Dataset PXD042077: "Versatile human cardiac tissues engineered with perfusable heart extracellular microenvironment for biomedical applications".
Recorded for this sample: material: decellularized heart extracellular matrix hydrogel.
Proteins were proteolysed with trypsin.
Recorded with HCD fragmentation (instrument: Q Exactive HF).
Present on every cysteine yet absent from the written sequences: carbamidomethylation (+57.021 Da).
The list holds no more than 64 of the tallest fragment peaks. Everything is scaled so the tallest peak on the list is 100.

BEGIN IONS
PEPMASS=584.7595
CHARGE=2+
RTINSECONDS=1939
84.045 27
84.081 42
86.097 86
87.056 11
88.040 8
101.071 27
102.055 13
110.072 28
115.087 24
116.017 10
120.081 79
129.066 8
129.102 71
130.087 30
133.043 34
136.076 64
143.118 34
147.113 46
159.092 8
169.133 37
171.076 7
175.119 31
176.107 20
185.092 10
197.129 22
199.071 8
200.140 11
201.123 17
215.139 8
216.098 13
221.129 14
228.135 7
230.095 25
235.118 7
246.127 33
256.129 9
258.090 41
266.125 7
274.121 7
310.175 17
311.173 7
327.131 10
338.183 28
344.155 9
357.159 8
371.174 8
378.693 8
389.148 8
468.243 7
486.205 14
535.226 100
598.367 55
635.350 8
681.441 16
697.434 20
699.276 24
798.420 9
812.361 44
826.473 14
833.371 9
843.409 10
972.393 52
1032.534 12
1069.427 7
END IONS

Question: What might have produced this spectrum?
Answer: VPCLDCNYK
Conf.: 99%

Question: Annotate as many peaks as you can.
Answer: [(535.226, "y8^2"), (86.097, "imm. L/I"), (129.102, "y1-18"), (136.076, "imm. Y"), (972.393, "y7"), (147.113, "y1"), (812.361, "y6"), (84.081, "imm. K-17"), (169.133, "a2"), (133.043, "imm. C(cam)"), (130.087, "y1-17"), (699.276, "y5"), (197.129, "b2"), (310.175, "y2"), (486.205, "internal PCLD"), (87.056, "imm. N"), (389.148, "internal CLD"), (88.040, "imm. D"), (371.174, "internal PCL"), (357.159, "b3")]

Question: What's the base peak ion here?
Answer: m/z 535.226: y8^2, the last 8 residues (PCLDCNYK), charge 2+.

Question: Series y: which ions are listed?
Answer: y1, y2, y5, y6, y7 and y8.